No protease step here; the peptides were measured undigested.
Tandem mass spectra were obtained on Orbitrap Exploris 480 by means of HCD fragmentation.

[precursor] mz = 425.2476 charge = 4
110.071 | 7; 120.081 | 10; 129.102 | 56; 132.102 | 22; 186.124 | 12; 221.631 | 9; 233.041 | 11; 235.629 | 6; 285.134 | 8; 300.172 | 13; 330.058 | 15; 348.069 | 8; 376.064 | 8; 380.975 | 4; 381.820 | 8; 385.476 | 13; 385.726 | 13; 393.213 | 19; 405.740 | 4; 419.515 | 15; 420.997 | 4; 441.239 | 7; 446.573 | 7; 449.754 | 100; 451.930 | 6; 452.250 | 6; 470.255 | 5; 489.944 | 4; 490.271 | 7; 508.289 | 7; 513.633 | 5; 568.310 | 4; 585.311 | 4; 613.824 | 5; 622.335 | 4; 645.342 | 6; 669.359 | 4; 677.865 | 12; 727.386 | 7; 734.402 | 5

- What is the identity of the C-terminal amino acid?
  L/I, that is, leucine or isoleucine.

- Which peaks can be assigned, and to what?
  132.102 y_1 +I; 186.124 b_2 +GK; 470.255 b_4 +FH; 235.629 b_4 2+; 727.386 b_7 +GTV; 585.311 b_11 2+; 613.824 b_12 2+ +G; 677.865 b_13 2+ +K; 452.250 b_13 3+; 734.402 b_14 2+ +L; 489.944 b_14 3+; 669.359 b_13-NH3 2+; 420.997 precursor-NH3 4+; 110.071 immonium H; 120.081 immonium F

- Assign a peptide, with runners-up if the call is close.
  GKFHGTVKAENGKLVI (confidence 0.99)

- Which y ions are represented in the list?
  y1.

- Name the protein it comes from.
  Glyceraldehyde-3-phosphate dehydrogenase (GAPDH, P04406, Homo sapiens), residues 54 to 69.

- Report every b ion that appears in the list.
  b2, b4, b7, b11, b12, b13 and b14.

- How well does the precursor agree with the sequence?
  The error is -0.7 ppm relative to the theoretical m/z of 425.2479.